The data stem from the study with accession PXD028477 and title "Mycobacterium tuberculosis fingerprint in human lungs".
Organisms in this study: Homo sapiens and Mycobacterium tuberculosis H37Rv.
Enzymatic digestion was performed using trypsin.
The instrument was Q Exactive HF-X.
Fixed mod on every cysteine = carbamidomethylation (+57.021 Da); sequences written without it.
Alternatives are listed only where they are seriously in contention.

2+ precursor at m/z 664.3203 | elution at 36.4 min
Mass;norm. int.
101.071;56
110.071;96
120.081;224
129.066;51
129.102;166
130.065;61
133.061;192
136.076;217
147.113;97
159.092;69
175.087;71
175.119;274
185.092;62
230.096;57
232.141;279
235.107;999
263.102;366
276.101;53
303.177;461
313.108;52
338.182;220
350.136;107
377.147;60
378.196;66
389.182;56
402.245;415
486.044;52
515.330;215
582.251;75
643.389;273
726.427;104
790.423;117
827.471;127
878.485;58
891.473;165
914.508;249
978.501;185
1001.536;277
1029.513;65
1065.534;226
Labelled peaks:
ion	m/z
y1 +R	175.119
y2 +G	232.141
y3 +A	303.177
y4 +V	402.245
y5 +L	515.330
y6 +Q	643.389
y7 +M[Oxidation]	790.423
y8 +T	891.473
y9 +S	978.501
y10 +S	1065.534
b2 +DF	263.102
b3 +S	350.136
y7-CH4SO	726.427
y8-CH4SO	827.471
y9-CH4SO	914.508
y10-CH4SO	1001.536
a2	235.107
internal AG	129.066
internal M[Oxidation]Q	276.101
internal TM[Oxidation]Q	377.147
internal M[Oxidation]QL	389.182
Imm-Q	101.071
Imm-F	120.081
Assignment: DFSSTM[Oxidation]QLVAGR
Conf.: 99%
PTMs: oxidation on M6; Chemical formula: C55H90N16O20S; Mass error: +1.7 ppm; Intensity explained: 76%; Cleavages seen: 10 of 11; Protein: Probable transmembrane protein (Rv1234, O50451); Protein positions: 142-153; Taxon: Mycobacterium tuberculosis; Stretches of unproven order: D1-F2